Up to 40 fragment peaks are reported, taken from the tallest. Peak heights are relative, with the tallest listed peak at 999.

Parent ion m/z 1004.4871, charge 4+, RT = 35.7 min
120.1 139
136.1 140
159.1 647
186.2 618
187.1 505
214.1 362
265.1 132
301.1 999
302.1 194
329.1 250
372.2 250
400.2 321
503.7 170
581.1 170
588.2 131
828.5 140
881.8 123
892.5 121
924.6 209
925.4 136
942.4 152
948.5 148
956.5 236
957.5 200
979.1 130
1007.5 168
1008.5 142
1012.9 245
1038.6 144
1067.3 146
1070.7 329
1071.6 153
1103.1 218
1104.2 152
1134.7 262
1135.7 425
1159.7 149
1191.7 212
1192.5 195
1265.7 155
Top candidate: SVNVDTSNYTYELFLEEVQQTAHVQLPHAIFM[Oxidation]M[Oxidation]K, 99%
Mods: oxidation on M32 and oxidation on M33 | Chemical formula: C179H272N44O57S2 | Precursor mass error: +0.3 ppm | Share of listed intensity explained: 44% | Bond coverage: 11 of 33 | Protein: Uncharacterized protein, isoform D (Dmel\CG31974, M9PDQ9) | Observed mass: 4013.919 Da | Residues whose order the peaks leave open: S1-N3, D5-T10, L13-F14, L15-E16, E17-V18, T21-L26, P27-I30, F31-K34
Interpreted peaks:
m/z 120.1: imm(F)
m/z 136.1: imm(Y)
m/z 159.1: a(2)
m/z 301.1: b(3)
m/z 372.2: a(4)
m/z 400.2: b(4)
m/z 503.7: y(8)++
m/z 588.2: y(4)
m/z 828.5: y(14)++
m/z 881.8: y(22)+++
m/z 892.5: y(15)++ or y(7)-NH3
m/z 924.6: y(23)+++
m/z 956.5: y(16)++
m/z 979.1: y(24)+++
m/z 1070.7: y(18)++
m/z 1191.7: y(20)++

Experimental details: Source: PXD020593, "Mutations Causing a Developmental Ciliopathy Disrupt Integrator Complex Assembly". Species listed for the study: Drosophila melanogaster and Homo sapiens. Conditions of this sample: strain: S2. Protein digestion was performed with trypsin. Measured on Orbitrap Fusion. Expect fragment mass errors of up to 0.5 m/z.